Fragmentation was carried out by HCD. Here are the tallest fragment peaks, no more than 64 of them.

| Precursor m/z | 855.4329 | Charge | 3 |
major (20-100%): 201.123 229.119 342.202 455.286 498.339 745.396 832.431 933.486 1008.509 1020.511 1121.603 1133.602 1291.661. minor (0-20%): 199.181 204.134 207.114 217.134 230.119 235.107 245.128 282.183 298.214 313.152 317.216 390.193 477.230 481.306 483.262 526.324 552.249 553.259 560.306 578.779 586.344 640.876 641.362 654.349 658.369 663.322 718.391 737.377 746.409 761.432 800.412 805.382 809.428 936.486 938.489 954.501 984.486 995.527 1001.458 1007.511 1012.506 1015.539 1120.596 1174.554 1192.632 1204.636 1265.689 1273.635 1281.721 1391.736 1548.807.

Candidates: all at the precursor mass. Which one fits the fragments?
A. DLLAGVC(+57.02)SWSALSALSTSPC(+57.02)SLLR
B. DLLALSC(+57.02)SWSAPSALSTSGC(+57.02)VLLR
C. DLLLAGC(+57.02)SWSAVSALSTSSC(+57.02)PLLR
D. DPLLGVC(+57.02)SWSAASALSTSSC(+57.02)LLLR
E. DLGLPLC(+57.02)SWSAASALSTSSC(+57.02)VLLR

DLLLAGC(+57.02)SWSAVSALSTSSC(+57.02)PLLR, candidate C.

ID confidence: 0.99
Annotation: 201.123 is a2, 229.119 is b2, 298.214 is int. LLA, 342.202 is b3, 455.286 is b4, 481.306 is y4-NH3, 498.339 is y4, 526.324 is b5, 658.369 is y5, 745.396 is y6, 832.431 is y7, 933.486 is y8, 1020.511 is y9, 1133.602 is y10, 1174.554 is b11, 1204.636 is y11, 1273.635 is b12, 1291.661 is y12, 1548.807 is y15